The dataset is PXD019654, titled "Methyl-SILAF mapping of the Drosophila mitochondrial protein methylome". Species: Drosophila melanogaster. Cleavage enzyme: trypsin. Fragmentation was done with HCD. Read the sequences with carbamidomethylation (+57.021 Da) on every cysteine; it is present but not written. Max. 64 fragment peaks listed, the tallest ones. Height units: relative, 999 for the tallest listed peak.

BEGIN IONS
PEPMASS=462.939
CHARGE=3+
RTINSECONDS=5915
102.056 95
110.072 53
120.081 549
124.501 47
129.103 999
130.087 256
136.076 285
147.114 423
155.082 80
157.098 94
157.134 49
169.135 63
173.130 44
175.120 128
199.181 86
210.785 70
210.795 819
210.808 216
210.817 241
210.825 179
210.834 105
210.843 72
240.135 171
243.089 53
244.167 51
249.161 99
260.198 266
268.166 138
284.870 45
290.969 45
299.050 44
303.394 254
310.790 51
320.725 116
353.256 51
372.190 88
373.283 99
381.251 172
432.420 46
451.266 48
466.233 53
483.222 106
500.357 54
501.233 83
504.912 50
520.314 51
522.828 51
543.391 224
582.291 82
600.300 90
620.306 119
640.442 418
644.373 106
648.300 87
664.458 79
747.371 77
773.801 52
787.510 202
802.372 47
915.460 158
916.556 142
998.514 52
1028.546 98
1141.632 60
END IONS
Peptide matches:
  VGGEKEFPGIIIK [0.99]
Monoisotopic mass: 1385.7919 Da
Explained intensity: 51%
Bond coverage: 10 of 12
From protein: Large ribosomal subunit protein uL24m (mRpL24, Q9VMY1)
Residues: 126-138
Stretches of unproven order: G3-E4, G9-I10
Fragment annotation:
ion	m/z
Imm-E	102.056
Imm-F	120.081
a2	129.103
y1-NH3	130.087
y1	147.114
internal PG	155.082
b2	157.098
y2	260.198
internal PGI	268.166
y6(2+)	320.725
internal GGEK	372.190
y3	373.283
internal PGII	381.251
y9(2+)	522.828
y5	543.391
b6-H2O	582.291
b6	600.300
y6	640.442
y12(2+)	644.373
b7	747.371
y7	787.510
y8	916.556